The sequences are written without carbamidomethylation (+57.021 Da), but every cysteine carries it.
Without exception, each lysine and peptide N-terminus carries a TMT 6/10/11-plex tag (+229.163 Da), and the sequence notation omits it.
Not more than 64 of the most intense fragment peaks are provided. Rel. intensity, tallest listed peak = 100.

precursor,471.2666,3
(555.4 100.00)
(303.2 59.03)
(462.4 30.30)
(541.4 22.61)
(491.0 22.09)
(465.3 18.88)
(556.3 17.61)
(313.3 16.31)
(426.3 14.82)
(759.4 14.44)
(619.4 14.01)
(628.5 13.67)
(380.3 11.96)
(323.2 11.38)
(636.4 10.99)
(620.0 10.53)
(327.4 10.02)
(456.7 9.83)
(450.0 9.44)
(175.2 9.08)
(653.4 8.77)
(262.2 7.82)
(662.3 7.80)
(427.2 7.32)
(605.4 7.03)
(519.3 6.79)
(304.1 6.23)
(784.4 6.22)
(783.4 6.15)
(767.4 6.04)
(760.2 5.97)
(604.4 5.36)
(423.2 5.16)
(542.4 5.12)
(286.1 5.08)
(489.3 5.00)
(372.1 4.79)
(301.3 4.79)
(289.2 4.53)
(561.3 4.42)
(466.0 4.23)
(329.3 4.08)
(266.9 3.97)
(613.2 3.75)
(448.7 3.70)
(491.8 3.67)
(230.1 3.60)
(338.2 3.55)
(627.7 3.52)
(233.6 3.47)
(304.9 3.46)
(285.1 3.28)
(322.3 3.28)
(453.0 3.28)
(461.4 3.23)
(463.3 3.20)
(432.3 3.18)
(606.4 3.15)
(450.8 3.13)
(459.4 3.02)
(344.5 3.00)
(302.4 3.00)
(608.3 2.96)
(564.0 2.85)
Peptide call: RGPLPTEEQR (confidence 99%)
Mods: only the fixed ones; Chemical formula: C57[13C]4H103N18[15N]O19; Monoisotopic mass: 1410.7782 Da; Mass error: -0.2 ppm; Share of listed intensity explained: 51%; Protein match: Plectin (PLEC, Q15149)
Fragment annotation:
(555.4 100.00) <b8^2>
(303.2 59.03) <y2>
(462.4 30.30) <?>
(541.4 22.61) <?>
(491.0 22.09) <b7^2>
(465.3 18.88) <precursor-H2O^3>
(556.3 17.61) <?>
(313.3 16.31) <?>
(426.3 14.82) <b6^2 or b2-NH3>
(759.4 14.44) <y6>
(619.4 14.01) <b9^2>
(628.5 13.67) <?>
(380.3 11.96) <y6^2>
(323.2 11.38) <?>
(636.4 10.99) <b4-NH3>
(620.0 10.53) <?>
(327.4 10.02) <b4^2>
(456.7 9.83) <?>
(450.0 9.44) <?>
(175.2 9.08) <y1>
(653.4 8.77) <b4>
(262.2 7.82) <?>
(662.3 7.80) <y5>
(427.2 7.32) <?>
(605.4 7.03) <?>
(519.3 6.79) <?>
(304.1 6.23) <?>
(784.4 6.22) <?>
(783.4 6.15) <?>
(767.4 6.04) <?>
(760.2 5.97) <y6 isotope>
(604.4 5.36) <?>
(423.2 5.16) <?>
(542.4 5.12) <?>
(286.1 5.08) <?>
(489.3 5.00) <?>
(372.1 4.79) <?>
(301.3 4.79) <?>
(289.2 4.53) <?>
(561.3 4.42) <y4>
(466.0 4.23) <?>
(329.3 4.08) <?>
(266.9 3.97) <?>
(613.2 3.75) <?>
(448.7 3.70) <?>
(491.8 3.67) <?>
(230.1 3.60) <?>
(338.2 3.55) <?>
(627.7 3.52) <?>
(233.6 3.47) <?>
(304.9 3.46) <?>
(285.1 3.28) <y2-H2O>
(322.3 3.28) <?>
(453.0 3.28) <?>
(461.4 3.23) <?>
(463.3 3.20) <?>
(432.3 3.18) <y3>
(606.4 3.15) <?>
(450.8 3.13) <?>
(459.4 3.02) <?>
(344.5 3.00) <?>
(302.4 3.00) <?>
(608.3 2.96) <?>
(564.0 2.85) <?>

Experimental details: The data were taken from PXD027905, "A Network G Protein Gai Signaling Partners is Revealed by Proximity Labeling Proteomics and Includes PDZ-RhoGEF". Organism(s): Homo sapiens. Digestion enzyme: trypsin. Instrument: Orbitrap Fusion, CID. Fragment m/z values are accurate only to about 0.5.